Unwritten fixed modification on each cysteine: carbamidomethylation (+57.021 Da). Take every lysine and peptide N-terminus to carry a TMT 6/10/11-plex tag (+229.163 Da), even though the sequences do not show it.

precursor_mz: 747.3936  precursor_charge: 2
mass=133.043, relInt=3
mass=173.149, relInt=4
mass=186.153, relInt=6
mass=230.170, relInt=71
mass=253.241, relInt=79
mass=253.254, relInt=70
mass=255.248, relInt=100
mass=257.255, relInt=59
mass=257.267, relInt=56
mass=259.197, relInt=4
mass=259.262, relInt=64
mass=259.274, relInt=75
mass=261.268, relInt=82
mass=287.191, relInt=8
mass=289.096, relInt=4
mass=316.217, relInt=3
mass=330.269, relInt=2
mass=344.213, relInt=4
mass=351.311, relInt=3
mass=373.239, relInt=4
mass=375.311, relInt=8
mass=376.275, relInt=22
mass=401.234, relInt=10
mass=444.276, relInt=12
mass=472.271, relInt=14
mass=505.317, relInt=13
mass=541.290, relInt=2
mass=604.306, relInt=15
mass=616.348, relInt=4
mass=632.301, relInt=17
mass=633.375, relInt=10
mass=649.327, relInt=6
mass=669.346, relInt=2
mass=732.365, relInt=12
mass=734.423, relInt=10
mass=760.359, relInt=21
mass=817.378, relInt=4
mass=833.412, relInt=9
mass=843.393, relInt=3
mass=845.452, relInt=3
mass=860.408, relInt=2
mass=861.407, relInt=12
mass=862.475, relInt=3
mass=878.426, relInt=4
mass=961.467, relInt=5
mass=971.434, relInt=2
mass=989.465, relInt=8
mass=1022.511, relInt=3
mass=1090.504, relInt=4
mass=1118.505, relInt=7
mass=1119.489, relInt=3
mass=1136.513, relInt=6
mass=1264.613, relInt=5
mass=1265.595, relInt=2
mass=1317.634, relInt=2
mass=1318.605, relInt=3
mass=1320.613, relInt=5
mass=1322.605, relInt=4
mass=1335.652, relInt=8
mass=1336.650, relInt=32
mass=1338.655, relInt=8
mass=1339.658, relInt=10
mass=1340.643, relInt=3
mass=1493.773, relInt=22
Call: GGGACQTQEK [very strong]
Modifications: only the fixed ones; Formula: C55[13C]8H106N16[15N]2O21S; Calculated mass: 1492.7710 Da; Error: +1.1 ppm; Backbone bonds with an ion: 9 of 9; Species: Mytilus galloprovincialis; Neutral mass: 1492.773 Da; Stretches of unproven order: none
Peak labels: immonium C(cam) at 133.043, whole tag at 230.170, a1+ at 259.197, b1+ at 287.191, a2+ at 316.217, b2+ at 344.213, a3+ at 373.239, y1+ at 376.275, b3+ at 401.234, a4+ at 444.276, b4+ at 472.271, y2+ at 505.317, a5+ at 604.306, y3-NH3+ at 616.348, b5+ at 632.301, y3+ at 633.375, a6+ at 732.365, y4+ at 734.423, b6+ at 760.359, a7+ at 833.412, b7-H2O+ at 843.393, y5-NH3+ at 845.452, b7+ at 861.407, y5+ at 862.475, a8+ at 961.467, b8+ at 989.465, y6+ at 1022.511, b9+ at 1118.505, precursor+ at 1493.773

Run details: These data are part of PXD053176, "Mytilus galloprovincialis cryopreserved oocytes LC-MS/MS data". Sample source (organism): Mytilus galloprovincialis. Conditions of this sample: material: oocytes; multiplexed conditions: seawater control, DMSO 1.5 M, ethylene glycol 1.5 M, each cryoprotectant with flash freezing or monitored slow freezing; fraction: 3. Digestion enzyme: trypsin. Instrument of acquisition: LTQ Orbitrap Elite.